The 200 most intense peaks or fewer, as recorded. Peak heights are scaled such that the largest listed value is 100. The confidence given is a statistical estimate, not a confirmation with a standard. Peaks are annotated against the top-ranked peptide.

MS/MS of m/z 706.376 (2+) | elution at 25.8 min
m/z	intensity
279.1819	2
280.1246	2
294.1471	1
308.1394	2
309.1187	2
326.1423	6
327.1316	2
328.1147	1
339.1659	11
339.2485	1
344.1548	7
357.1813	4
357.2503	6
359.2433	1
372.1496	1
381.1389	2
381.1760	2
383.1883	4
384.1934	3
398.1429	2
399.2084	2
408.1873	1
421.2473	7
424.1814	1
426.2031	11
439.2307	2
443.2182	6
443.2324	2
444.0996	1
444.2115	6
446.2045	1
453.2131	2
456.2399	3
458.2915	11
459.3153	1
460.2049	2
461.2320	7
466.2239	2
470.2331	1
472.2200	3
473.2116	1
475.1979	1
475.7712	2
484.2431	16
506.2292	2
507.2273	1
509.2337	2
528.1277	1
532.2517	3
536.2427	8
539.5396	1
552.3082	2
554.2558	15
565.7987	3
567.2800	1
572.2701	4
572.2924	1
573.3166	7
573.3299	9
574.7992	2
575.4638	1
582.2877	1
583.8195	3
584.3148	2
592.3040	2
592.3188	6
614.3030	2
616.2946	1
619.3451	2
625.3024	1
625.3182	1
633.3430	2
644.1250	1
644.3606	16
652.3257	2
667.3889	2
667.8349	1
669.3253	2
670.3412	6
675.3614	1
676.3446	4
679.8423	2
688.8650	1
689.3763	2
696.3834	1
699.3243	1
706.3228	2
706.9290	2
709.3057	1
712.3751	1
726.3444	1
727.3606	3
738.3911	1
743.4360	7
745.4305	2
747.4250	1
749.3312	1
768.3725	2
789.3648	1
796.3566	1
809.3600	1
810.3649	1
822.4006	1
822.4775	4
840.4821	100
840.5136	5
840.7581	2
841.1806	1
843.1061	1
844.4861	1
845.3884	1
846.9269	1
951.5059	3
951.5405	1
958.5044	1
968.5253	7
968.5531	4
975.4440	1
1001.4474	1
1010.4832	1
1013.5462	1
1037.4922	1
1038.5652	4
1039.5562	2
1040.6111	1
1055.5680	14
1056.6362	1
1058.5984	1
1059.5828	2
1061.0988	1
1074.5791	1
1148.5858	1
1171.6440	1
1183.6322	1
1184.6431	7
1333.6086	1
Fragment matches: y3 = 357.2503, y4 = 458.2915, y5 = 573.3299, y6 = 644.3606, y7 = 743.4360, y8 = 840.4821, y9 = 968.5531, y10 = 1055.5680, y11 = 1183.6322, y11++ = 592.3188, b3 = 357.1813, b4 = 444.2115, b5 = 572.2701, b6 = 669.3253, y8-H2O = 822.4775, y9-NH3 = 951.5059, y9-H2O++ = 475.7712, y10-NH3 = 1038.5652, y11-NH3++ = 583.8195, y12-NH3++ = 633.3430, b3-H2O = 339.1659, b4-H2O = 426.2031, b5-H2O = 554.2558, b8-NH3 = 822.4006, b10-H2O = 1037.4922, int(PVADT) = 484.2431
Candidate sequences: {"EVQSQPVADTPLK": "high"}
Formula: C61H102N16O22
Theoretical neutral mass: 1410.7355 Da
Share of listed intensity explained: 54%
Backbone bonds with an ion: 9 of 12
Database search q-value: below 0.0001
Source protein: Beta-xylanase (CCNA_03137, A0A0H3CBI1)
Taxon: Caulobacter vibrioides
Neutral mass: 1410.737 Da

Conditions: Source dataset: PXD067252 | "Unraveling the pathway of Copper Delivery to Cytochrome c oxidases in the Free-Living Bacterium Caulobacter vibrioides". The sample is from Caulobacter vibrioides NA1000. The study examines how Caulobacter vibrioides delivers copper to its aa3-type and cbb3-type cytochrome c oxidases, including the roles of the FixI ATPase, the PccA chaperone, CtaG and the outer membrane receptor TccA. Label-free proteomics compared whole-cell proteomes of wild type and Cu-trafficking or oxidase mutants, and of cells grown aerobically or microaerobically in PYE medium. Sample details: strain: NA1000; material: whole cells. Proteins were digested with trypsin. The instrument in this experiment was timsTOF Pro.